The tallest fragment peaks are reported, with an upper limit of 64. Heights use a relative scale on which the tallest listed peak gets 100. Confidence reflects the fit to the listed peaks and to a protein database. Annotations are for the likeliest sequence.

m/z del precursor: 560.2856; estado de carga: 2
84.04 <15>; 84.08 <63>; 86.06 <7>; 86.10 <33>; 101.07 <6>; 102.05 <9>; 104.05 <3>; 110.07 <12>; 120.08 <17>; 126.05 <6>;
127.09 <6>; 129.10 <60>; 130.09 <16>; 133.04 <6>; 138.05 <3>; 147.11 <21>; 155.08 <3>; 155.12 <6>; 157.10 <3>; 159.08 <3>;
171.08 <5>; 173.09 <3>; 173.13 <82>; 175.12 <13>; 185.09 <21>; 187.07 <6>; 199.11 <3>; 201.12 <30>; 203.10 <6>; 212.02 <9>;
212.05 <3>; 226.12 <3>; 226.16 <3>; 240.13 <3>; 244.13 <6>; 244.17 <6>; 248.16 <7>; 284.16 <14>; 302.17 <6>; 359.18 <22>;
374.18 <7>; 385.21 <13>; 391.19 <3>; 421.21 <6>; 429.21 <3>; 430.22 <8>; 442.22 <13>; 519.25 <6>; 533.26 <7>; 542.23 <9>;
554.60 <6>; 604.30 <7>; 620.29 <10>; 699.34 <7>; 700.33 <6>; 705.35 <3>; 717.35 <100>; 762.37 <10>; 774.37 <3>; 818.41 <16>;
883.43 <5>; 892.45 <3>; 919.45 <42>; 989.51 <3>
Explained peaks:
84.04 → Imm-E-18
86.10 → Imm-L/I
101.07 → Imm-Q
102.05 → Imm-E
173.13 → a2
175.12 → y1
185.09 → int TT-18
199.11 → int TP
201.12 → b2
203.10 → int TT
284.16 → b3-18
302.17 → b3
359.18 → y6^2
385.21 → b4-18
391.19 → y3
519.25 → y4
620.29 → y5
699.34 → y6-18
700.33 → y6-17
717.35 → y6
818.41 → y7
919.45 → y8
ID: SLTTPTQSER (high)
Mods: none | Theoretical neutral mass: 1118.5568 Da | Precursor mass error: -0.1 ppm | Cleavages seen: 7 of 9 | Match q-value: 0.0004 | Organism: Homo sapiens | Peptide ends: one end was not made by the enzyme

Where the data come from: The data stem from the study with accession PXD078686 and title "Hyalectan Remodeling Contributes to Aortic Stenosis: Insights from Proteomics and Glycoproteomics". The material is from Homo sapiens. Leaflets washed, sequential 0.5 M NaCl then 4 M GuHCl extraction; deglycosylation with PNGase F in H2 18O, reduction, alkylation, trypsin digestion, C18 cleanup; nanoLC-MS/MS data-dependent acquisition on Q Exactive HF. Experimental condition: material: aortic valve leaflet; extract: 4 M guanidine hydrochloride extract (core matrisome), deglycosylated. Proteins were cut into peptides with trypsin. The instrument in this experiment was Q Exactive HF; ions were fragmented by HCD.